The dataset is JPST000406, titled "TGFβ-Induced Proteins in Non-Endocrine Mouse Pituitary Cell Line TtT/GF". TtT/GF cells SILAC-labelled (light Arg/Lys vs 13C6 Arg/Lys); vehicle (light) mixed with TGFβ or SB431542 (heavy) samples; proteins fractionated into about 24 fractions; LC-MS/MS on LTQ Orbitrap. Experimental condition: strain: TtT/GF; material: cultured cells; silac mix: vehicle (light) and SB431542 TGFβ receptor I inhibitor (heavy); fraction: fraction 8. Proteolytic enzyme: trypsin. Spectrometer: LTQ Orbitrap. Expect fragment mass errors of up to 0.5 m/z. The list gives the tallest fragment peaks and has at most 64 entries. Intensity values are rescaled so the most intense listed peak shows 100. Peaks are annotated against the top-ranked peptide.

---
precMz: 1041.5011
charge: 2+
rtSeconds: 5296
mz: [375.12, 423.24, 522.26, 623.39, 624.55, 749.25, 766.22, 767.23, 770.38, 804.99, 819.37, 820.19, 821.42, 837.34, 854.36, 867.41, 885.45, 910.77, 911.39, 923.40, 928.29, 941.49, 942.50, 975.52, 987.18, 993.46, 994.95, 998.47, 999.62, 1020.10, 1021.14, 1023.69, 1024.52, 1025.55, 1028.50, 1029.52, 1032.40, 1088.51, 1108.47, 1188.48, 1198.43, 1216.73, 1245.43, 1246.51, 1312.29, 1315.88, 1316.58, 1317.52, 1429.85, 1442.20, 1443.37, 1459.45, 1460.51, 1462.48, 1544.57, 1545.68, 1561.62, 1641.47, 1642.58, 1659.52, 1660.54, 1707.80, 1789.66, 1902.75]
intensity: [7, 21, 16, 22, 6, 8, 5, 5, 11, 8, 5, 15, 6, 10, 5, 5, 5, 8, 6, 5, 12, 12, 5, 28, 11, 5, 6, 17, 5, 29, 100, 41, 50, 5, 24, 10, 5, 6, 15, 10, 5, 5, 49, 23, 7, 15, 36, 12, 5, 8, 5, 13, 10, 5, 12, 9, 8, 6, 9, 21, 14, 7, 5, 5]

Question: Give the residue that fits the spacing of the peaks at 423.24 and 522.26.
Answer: Peak-to-peak difference 99.02; matches valine (V), residue mass 99.07.

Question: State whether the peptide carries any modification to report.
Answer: Yes, specifically carbamidomethylation on C9 and a heavy SILAC label on R18.

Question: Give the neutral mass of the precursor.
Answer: 2080.988 Da, found by subtracting 1.00728 from the m/z and multiplying the difference by 2.

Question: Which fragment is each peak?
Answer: y3 = 423.24, y4 = 522.26, y6 = 770.38, y8 = 941.49, y9 = 1028.50, y10 = 1188.48, y11 = 1245.43, y12 = 1316.58, y14 = 1544.57, y15 = 1707.80, y15++ = 854.36, y16++ = 910.77, b3 = 375.12, b6 = 766.22, b7 = 837.34, b11 = 1198.43, b13 = 1459.45, y7-NH3 = 867.41, y8-H2O = 923.40, y17-H2O++ = 975.52, b6-NH3 = 749.25, b7-H2O = 819.37, y5 or y11++ = 623.39, parent-H2O++ = 1032.40, y8 13C = 942.50, y9 13C = 1029.52, y11 13C = 1246.51, y12 13C = 1317.52, b13 13C = 1460.51, y14 13C = 1545.68

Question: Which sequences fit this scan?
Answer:
#1 NFLYDIAGC(cam)SGNFTVQNR(+6) - 99%